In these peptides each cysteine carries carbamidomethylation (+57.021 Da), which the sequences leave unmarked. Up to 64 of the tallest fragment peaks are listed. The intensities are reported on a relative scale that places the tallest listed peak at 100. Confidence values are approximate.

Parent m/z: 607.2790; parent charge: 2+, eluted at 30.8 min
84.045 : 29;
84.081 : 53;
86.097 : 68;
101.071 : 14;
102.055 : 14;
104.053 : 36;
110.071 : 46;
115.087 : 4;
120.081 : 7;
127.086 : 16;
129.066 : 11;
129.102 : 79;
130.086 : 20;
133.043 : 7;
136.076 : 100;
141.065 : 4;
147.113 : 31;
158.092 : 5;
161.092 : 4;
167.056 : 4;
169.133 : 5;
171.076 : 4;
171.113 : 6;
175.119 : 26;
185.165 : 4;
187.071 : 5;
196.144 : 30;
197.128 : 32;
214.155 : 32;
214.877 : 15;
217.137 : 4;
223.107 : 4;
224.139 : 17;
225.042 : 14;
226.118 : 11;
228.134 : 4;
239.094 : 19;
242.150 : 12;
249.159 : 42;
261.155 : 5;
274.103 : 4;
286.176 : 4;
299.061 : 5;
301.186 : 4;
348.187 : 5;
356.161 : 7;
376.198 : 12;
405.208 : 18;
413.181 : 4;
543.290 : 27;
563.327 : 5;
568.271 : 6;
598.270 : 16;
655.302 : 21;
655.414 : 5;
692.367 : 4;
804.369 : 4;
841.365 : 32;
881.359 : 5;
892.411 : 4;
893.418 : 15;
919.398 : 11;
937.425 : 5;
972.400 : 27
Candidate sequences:
1) QLMGESYGSNK (99%)
Modified residues: none
Elemental formula: C50H80N14O19S
Cleavages seen: 8 of 10
Annotated peaks: 147.113 -> y1 +K, 261.155 -> y2 +N, 348.187 -> y3 +S, 405.208 -> y4 +G, 568.271 -> y5 +Y, 655.302 -> y6 +S, 841.365 -> y8 +GE, 972.400 -> y9 +M, 242.150 -> b2 +QL, 129.102 -> y1-H2O, 130.086 -> y1-NH3, 224.139 -> b2-H2O, 356.161 -> b3-NH3, 413.181 -> b4-NH3, 101.071 -> a1, 214.155 -> a2, 598.270 -> prec-H2O++, 187.071 -> GE internal, 274.103 -> GES internal, 84.045 -> E-H2O immonium, 84.081 -> K-NH3 immonium, 86.097 -> L/I immonium, 102.055 -> E immonium, 104.053 -> M immonium, 136.076 -> Y immonium

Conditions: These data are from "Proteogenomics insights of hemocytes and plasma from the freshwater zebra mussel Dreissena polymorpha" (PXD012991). Origin (species): Dreissena polymorpha. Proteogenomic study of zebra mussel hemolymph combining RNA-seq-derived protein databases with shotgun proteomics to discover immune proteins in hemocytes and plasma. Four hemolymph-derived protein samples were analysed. Digestion enzyme: trypsin. The instrument was Q Exactive.